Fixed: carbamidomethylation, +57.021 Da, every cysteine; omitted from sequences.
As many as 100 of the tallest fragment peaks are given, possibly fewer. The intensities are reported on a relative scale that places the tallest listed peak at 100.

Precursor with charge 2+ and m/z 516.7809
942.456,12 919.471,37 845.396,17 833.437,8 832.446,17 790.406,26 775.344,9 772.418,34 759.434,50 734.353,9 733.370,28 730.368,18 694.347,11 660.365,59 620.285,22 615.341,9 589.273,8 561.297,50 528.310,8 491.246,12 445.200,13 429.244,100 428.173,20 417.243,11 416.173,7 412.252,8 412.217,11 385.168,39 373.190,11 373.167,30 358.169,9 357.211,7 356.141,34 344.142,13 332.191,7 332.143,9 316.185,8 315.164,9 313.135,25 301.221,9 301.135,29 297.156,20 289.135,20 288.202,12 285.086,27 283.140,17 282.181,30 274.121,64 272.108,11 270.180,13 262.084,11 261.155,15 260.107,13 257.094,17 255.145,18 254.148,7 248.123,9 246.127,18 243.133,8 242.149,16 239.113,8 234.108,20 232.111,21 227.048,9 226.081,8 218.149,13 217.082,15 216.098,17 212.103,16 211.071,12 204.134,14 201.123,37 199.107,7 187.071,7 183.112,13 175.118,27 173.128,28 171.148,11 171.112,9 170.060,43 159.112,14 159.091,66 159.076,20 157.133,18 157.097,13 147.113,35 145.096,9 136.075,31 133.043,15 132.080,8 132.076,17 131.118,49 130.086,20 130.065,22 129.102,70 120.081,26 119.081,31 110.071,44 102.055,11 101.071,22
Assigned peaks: {"147.113": "y1 +K", "204.134": "y2 +G", "417.243": "y5 +GGV", "561.297": "y7 +GS", "660.365": "y8 +V", "759.434": "y9 +V", "919.471": "y10 +C", "274.121": "b2 +LC", "373.190": "b3 +V", "129.102": "y1-H2O", "130.086": "y1-NH3", "246.127": "a2", "133.043": "immonium C(cam)"}
Leading candidate: LCVVGSGGVGK - 98%
Precursor error: +3.8 ppm; Explained intensity: 22%; Bond coverage: 7 of 10; Source protein: Ras-like protein rasG (LOC116291898, A0A6P8HJE7); Position in protein: 4-14; Precursor neutral mass: 1031.547 Da; Order taken from the database: G5-S6, G7-V9

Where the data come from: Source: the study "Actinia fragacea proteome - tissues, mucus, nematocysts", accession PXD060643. Sample organism: Actinia fragacea. Recorded for this sample: extract: SDT buffer protein extract, trypsin digest. Enzyme used for proteolysis: trypsin. Note that the instrument was Q Exactive HF.